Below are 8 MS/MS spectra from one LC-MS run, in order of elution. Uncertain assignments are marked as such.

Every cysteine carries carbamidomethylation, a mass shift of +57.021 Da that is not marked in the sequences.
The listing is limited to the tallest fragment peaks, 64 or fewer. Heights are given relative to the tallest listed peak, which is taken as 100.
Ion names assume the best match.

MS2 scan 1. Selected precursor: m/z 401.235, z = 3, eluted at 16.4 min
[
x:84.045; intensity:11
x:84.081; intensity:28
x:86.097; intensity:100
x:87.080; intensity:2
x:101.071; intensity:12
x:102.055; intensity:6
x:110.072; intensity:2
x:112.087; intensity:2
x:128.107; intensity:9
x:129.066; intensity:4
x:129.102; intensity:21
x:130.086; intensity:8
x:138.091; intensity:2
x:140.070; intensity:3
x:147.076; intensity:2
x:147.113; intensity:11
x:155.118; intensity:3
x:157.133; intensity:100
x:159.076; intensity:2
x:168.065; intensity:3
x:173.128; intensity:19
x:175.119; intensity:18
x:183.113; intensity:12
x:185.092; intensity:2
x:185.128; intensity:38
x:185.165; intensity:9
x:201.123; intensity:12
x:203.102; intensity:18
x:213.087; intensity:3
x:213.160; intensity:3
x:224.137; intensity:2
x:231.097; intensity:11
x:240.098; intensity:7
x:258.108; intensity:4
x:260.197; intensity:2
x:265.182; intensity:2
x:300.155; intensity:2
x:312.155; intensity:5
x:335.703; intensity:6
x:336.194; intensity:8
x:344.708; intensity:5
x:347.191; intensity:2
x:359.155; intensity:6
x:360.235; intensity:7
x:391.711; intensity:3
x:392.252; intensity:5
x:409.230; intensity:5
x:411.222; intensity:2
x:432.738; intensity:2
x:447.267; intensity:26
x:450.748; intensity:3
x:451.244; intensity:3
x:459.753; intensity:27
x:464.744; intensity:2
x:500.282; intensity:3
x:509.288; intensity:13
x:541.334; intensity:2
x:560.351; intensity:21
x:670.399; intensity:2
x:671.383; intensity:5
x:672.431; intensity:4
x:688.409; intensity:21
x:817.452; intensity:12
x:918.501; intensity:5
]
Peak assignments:
y1+ +R 175.12
y3+ +GK 360.24
y4+ +S 447.27
y4++ 224.14
y5+ +L 560.35
y6+ +Q 688.41
y6++ 344.71
y7+ +E 817.45
y7++ 409.23
y8+ +T 918.50
y8++ 459.75
y9++ +V 509.29
b2+ +AL 185.13
y6-H2O+ 670.40
y6-NH3+ 671.38
y6-H2O++ 335.70
y6-NH3++ 336.19
y8-H2O++ 450.75
y8-NH3++ 451.24
y9-H2O++ 500.28
a2+ 157.13
internal VT-CO 173.13
internal VT-H2O 183.11
internal LV-CO 185.17
internal VT 201.12
internal TE-CO 203.10
internal TE-H2O 213.09
internal LV 213.16
internal TE 231.10
internal EQ-H2O 240.10
internal EQ 258.11
internal TEQ 359.16
imm(E-H2O) 84.05
imm(K-NH3) 84.08
imm(L/I) 86.10
imm(Q) 101.07
imm(E) 102.06
imm(R-NH3) 112.09
Potential peptides:
* ALVTEQLSGKR (99%)
Bonds covered: 8 of 10
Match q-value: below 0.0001
Residues whose order the peaks leave open: A1-L2, G9-K10

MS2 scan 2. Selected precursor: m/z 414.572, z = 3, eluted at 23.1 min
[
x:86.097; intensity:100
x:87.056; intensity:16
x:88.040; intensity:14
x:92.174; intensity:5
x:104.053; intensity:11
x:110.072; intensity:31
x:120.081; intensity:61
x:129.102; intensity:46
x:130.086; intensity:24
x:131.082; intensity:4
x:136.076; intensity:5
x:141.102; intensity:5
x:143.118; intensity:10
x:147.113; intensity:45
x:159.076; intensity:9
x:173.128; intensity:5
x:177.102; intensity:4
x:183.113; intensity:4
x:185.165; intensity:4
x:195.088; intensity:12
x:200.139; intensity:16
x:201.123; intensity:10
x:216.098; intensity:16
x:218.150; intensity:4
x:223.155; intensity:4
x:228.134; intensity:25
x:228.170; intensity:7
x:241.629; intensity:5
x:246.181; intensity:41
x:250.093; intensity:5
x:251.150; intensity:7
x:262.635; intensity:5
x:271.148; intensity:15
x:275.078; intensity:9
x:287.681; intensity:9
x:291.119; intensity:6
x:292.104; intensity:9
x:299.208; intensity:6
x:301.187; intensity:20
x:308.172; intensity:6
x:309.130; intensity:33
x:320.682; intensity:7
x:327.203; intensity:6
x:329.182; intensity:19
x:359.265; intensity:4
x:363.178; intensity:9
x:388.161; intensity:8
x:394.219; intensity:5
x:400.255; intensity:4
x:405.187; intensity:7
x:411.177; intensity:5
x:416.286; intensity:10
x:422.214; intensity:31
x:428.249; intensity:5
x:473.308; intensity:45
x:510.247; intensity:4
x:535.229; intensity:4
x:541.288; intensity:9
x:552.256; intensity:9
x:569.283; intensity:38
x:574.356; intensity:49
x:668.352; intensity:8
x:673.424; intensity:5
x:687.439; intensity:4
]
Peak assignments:
y1+ +K 147.11
y2+ +V 246.18
y3+ +I 359.27
y4+ +G 416.29
y5+ +G 473.31
y6+ +T 574.36
y6++ 287.68
y7+ +V 673.42
b3+ +NGH 309.13
b4+ +L 422.21
b5+ +F 569.28
b6+ +V 668.35
y1-H2O+ 129.10
y1-NH3+ 130.09
y2-H2O+ 228.17
b3-H2O+ 291.12
b3-NH3+ 292.10
b4-NH3+ 405.19
b5-NH3+ 552.26
a1+ 87.06
a4+ 394.22
a5+ 541.29
internal TG-CO 131.08
internal TG 159.08
internal VT-CO 173.13
internal VT-H2O 183.11
internal GH 195.09
internal VT 201.12
internal TGG 216.10
internal HL-CO 223.16
internal GGI 228.13
internal HL 251.15
internal GHL 308.17
internal GGIV 327.20
internal TGGI 329.18
imm(L/I) 86.10
imm(H) 110.07
imm(F) 120.08
Potential peptides:
* NGHLFVTGGIVK (99%)
Bonds covered: 9 of 11
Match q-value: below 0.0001
Residues whose order the peaks leave open: N1-H3

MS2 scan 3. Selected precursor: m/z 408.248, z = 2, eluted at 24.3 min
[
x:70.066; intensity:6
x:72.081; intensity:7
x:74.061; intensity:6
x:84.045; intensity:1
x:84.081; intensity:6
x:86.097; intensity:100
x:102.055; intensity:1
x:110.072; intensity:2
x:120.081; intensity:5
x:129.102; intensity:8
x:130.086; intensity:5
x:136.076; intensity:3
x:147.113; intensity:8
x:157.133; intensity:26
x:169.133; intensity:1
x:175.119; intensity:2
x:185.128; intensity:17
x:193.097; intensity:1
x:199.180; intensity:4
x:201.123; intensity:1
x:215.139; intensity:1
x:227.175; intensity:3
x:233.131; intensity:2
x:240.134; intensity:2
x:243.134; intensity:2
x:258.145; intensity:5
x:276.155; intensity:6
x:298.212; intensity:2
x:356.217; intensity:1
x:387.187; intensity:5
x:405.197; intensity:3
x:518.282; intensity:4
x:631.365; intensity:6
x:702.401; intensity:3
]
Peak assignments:
y1+ +K 147.11
y2+ +E 276.16
y3+ +E 405.20
y4+ +L 518.28
y5+ +L 631.37
y6+ +A 702.40
b2+ +LA 185.13
b3+ +L 298.21
y1-H2O+ 129.10
y1-NH3+ 130.09
y2-H2O+ 258.15
y3-H2O+ 387.19
a2+ 157.13
internal LL-CO 199.18
internal LE-CO 215.14
internal LL 227.18
internal LE 243.13
internal LLE 356.22
imm(E-H2O) 84.05
imm(K-NH3) 84.08
imm(L/I) 86.10
imm(E) 102.06
Potential peptides:
* LALLEEK (50%)
* IALIEEK (50%)
The I/L forms fit the peaks equally well.

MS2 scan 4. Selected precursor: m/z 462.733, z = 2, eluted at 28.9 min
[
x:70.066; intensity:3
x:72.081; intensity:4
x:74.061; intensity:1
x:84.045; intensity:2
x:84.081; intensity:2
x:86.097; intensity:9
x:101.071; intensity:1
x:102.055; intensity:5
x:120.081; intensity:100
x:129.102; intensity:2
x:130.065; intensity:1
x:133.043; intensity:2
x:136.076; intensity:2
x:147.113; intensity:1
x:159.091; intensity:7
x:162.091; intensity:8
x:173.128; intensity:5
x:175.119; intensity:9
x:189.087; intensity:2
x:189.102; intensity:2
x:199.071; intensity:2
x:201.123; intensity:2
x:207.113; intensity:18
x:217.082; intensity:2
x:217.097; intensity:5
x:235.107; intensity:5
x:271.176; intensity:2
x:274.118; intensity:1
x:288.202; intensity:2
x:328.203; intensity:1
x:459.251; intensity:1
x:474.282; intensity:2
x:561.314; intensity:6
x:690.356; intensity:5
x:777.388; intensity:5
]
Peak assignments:
y1+ +R 175.12
y2+ +L 288.20
y3+ +W 474.28
y4+ +S 561.31
y5+ +E 690.36
y6+ +S 777.39
b2+ +FS 235.11
y2-NH3+ 271.18
b2-H2O+ 217.10
a2+ 207.11
internal SE-CO 189.09
internal SE-H2O 199.07
internal SE 217.08
internal SW 274.12
imm(E-H2O) 84.05
imm(L/I) 86.10
imm(E) 102.06
imm(F) 120.08
imm(W) 159.09
Potential peptides:
* FSESWLR (99%)
Bonds covered: 6 of 6
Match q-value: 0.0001
Residues whose order the peaks leave open: none

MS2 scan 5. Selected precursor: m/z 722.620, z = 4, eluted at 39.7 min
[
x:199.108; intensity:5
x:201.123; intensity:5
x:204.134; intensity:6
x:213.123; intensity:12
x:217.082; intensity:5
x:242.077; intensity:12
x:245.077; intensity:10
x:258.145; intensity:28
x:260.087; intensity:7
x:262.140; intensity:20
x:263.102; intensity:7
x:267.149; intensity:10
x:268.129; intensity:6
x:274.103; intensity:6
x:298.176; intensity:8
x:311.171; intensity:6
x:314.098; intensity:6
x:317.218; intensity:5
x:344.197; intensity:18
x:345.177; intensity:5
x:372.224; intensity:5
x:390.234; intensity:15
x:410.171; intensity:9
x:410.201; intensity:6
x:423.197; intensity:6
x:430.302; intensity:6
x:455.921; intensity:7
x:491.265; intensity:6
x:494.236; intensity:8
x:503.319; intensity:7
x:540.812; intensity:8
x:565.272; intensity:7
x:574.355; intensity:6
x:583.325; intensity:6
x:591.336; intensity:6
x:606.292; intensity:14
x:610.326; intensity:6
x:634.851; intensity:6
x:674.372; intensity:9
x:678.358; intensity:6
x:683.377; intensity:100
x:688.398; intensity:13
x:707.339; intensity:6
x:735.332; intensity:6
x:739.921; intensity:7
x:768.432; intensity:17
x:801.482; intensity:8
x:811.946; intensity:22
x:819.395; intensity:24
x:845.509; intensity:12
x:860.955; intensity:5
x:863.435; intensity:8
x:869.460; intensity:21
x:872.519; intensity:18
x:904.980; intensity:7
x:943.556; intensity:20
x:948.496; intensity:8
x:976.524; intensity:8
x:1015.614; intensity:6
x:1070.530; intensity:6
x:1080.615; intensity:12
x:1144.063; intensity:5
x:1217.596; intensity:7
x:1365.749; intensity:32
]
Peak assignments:
y2+ +DK 262.14
y3+ +K 390.23
y4+ +L 503.32
y5+ +A 574.36
y6+ +N 688.40
y7+ +I 801.48
y8+ +A 872.52
y9+ +A 943.56
y10+ +H 1080.62
y10++ 540.81
y11++ +T 591.34
y12++ +S 634.85
y13+ +P 1365.75
y13++ 683.38
y13+++ 455.92
y14++ +L 739.92
y15++ +G 768.43
y16++ +S 811.95
y17++ +D 869.46
y18++ +A 904.98
y19++ +S 948.50
y21++ +DE 1070.53
y22++ +F 1144.06
y23++ +F 1217.60
b3+ +GVT 258.15
b8+ 863.44
y3-H2O+ 372.22
y13-H2O++ 674.37
b6-H2O+ 583.33
internal TP 199.11
internal VT 201.12
internal ES 217.08
internal DSG-H2O 242.08
internal DE 245.08
internal DSG 260.09
internal FD 263.10
internal SAD 274.10
internal VTP 298.18
internal PVF 344.20
internal FFD 410.17
internal PSTH 423.20
internal PVFF 491.27
internal PSTHA 494.24
internal PSTHAA 565.27
internal PVFFD 606.29
internal PVFFDE 735.33
Potential peptides:
* GVTPVFFDESADSGLPSTHAAINALKDK (99%)
Bonds covered: 23 of 27
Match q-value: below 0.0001
Residues whose order the peaks leave open: G1-T3, P4-V5, D27-K28

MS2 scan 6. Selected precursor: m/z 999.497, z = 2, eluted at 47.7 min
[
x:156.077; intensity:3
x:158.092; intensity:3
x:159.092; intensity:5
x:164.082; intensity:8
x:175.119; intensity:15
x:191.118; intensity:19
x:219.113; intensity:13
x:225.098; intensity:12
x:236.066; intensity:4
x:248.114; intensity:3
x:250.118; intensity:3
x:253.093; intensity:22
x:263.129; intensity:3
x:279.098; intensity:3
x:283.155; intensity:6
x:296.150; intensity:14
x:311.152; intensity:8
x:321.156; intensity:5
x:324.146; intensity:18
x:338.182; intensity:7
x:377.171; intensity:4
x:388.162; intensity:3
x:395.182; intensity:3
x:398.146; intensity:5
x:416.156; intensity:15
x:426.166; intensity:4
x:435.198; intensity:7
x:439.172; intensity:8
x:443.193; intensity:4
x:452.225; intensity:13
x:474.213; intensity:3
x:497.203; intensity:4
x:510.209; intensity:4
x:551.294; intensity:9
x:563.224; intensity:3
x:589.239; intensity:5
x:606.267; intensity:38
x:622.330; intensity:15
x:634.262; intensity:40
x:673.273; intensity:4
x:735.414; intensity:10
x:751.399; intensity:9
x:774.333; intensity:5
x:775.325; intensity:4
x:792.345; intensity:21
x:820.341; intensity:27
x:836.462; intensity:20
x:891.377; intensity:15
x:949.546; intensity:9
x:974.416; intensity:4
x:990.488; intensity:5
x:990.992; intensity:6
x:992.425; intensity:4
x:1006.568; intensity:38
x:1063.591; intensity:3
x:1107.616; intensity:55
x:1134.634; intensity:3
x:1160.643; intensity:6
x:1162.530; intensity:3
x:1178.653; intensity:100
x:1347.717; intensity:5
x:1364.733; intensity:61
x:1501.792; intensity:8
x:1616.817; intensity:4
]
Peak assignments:
y1+ +R 175.12
y2+ +Y 338.18
y3+ +N 452.23
y4+ +V 551.29
y5+ +A 622.33
y6+ +L 735.41
y7+ +T 836.46
y8+ +L 949.55
y9+ +G 1006.57
y10+ +T 1107.62
y11+ +A 1178.65
y12+ +W 1364.73
y13+ +H 1501.79
y13++ 751.40
y14+ +D 1616.82
b2+ +AF 219.11
b4+ +YD 497.20
b5+ +H 634.26
b6+ +W 820.34
b7+ +A 891.38
b8+ +T 992.43
b10+ +GL 1162.53
y1-NH3+ 158.09
y2-NH3+ 321.16
y3-NH3+ 435.20
y11-H2O+ 1160.64
b8-H2O+ 974.42
a2+ 191.12
a5+ 606.27
a6+ 792.35
precursor-H2O++ 990.49
precursor-NH3++ 990.99
internal DH-CO 225.10
internal DH 253.09
internal YD 279.10
internal HW-CO 296.15
internal HW 324.15
internal HWA 395.18
internal YDH 416.16
internal FYD 426.17
internal DHW 439.17
internal DHWA 510.21
internal FYDH 563.22
imm(W) 159.09
Potential peptides:
* AFYDHWATGLTLAVNYR (99%)
Bonds covered: 15 of 16
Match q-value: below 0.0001
Residues whose order the peaks leave open: A1-F2

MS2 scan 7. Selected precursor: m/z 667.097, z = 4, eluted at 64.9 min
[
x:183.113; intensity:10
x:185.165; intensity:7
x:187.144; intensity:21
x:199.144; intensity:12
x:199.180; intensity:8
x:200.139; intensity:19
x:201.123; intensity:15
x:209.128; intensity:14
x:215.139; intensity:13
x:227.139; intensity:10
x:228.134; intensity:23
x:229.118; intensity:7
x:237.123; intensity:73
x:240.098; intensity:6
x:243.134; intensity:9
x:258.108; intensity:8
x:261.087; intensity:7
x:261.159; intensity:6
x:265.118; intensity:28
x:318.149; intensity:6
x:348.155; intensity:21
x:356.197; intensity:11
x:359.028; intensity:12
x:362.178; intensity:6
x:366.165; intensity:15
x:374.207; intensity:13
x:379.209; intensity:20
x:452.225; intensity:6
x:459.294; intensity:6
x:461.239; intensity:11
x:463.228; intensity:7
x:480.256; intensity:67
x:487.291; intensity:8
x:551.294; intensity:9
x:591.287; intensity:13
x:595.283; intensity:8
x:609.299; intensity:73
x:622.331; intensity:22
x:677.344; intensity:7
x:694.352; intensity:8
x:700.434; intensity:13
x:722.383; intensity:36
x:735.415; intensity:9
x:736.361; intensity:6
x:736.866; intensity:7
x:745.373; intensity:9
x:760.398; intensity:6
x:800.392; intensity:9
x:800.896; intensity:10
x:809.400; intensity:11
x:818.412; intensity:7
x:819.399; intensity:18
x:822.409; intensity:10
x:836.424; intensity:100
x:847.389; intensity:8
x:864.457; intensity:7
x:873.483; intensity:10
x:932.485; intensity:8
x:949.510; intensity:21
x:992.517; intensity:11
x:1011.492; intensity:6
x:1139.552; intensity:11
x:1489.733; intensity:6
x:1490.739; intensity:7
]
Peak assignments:
y3+ +GFR 379.21
y4+ +T 480.26
y5+ +E 609.30
y6+ +I 722.38
y7+ +N 836.42
y8+ +I 949.51
b2+ +TY 265.12
b3+ +T 366.17
b13+ 1489.73
b13++ 745.37
b14++ +Q 809.40
y3-NH3+ 362.18
y4-NH3+ 463.23
y5-H2O+ 591.29
y7-H2O+ 818.41
y7-NH3+ 819.40
y8-NH3+ 932.49
b3-H2O+ 348.16
b4-H2O+ 461.24
b13-H2O++ 736.36
b14-H2O++ 800.39
a2+ 237.12
internal SL-H2O 183.11
internal TI-CO 187.14
internal VQ-CO 200.14
internal SL 201.12
internal TI 215.14
internal VQ 228.13
internal EQ-H2O 240.10
internal LE 243.13
internal EQ 258.11
internal IM[Oxidation]G 318.15
internal VQHS 452.23
b13-H2O++ isotope 736.87
b14-H2O++ isotope 800.90
b13+ isotope 1490.74
Potential peptides:
* TYTIM[Oxidation]GLVQHSLEQVINIETGFR (90%)
Bonds covered: 10 of 22
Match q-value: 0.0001
Residues whose order the peaks leave open: T1-Y2, I4-E13, G21-R23

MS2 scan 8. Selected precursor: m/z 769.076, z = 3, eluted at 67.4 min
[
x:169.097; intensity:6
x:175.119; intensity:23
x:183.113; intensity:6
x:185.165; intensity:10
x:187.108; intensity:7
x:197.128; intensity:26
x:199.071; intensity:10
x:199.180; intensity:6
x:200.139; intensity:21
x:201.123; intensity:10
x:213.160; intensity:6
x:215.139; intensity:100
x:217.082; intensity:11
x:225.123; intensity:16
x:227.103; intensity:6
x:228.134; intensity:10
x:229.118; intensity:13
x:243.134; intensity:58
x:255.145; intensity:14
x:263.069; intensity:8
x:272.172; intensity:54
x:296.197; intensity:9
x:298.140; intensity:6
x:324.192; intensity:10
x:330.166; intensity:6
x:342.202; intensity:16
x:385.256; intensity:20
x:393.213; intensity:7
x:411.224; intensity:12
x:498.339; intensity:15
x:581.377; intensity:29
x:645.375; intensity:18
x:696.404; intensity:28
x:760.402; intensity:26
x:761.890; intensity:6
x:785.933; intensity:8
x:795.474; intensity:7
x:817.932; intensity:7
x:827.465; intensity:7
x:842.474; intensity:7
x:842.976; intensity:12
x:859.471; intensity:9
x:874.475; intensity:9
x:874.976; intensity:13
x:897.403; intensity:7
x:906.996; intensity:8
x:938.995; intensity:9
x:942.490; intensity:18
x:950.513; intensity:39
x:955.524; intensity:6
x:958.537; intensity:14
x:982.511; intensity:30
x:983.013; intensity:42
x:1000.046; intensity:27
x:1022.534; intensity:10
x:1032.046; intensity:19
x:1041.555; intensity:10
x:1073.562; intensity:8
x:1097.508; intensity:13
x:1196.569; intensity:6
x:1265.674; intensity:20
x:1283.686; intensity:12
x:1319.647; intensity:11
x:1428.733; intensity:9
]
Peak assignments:
y1+ +R 175.12
y2+ +P 272.17
y3+ +I 385.26
y4+ +I 498.34
y5+ +M[Oxidation] 645.38
y6+ +D 760.40
y7+ +V 859.47
y8+ +Y 1022.53
y13++ 817.93
y14++ +L 874.48
y15++ +E 939.00
y16++ +S 982.51
y17++ +V 1032.05
b2+ +EL 243.13
b3+ +V 342.20
b11+ 1283.69
y2-NH3+ 255.15
y5-CH4SO+ 581.38
y6-CH4SO+ 696.40
y7-CH4SO+ 795.47
y8-CH4SO+ 958.54
y9-CH4SO+ 1073.56
y13-CH4SO++ 785.93
y14-CH4SO++ 842.47
y15-CH4SO++ 907.00
y16-CH4SO++ 950.51
y17-CH4SO++ 1000.05
b2-H2O+ 225.12
b3-H2O+ 324.19
b4-H2O+ 411.22
b11-H2O+ 1265.67
b12-H2O+ 1428.73
a2+ 215.14
internal VS-H2O 169.10
internal LV-CO 185.17
internal VS 187.11
internal SE-H2O 199.07
internal LD-CO 201.12
internal LV 213.16
internal SE 217.08
internal LD 229.12
internal DM[Oxidation] 263.07
internal SEL 330.17
y14-CH4SO++ isotope 842.98
y14++ isotope 874.98
y16++ isotope 983.01
Potential peptides:
* ELVSELLRLDDYVDM[Oxidation]IIPR (99%)
Bonds covered: 13 of 18
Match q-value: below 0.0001
Residues whose order the peaks leave open: E1-L2, L7-D11

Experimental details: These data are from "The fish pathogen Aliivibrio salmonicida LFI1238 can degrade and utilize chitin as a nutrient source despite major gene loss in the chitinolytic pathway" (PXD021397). The sample analysed here came from Aliivibrio salmonicida LFI1238. The study tests whether the fish pathogen Aliivibrio salmonicida LFI1238 can degrade and use chitin despite gene decay in its chitinolytic pathway. Proteomics was done on cultures grown on beta-chitin as the sole carbon source, split into supernatant, cell pellet and substrate-bound fractions, to detect the chitinase and lytic polysaccharide monooxygenases. Sample conditions: strain: LFI1238; medium: minimal medium with 1% beta-chitin as sole carbon source; time: mid-exponential phase. Enzyme: trypsin. The measurements used Q Exactive as the mass spectrometer and HCD for fragmentation.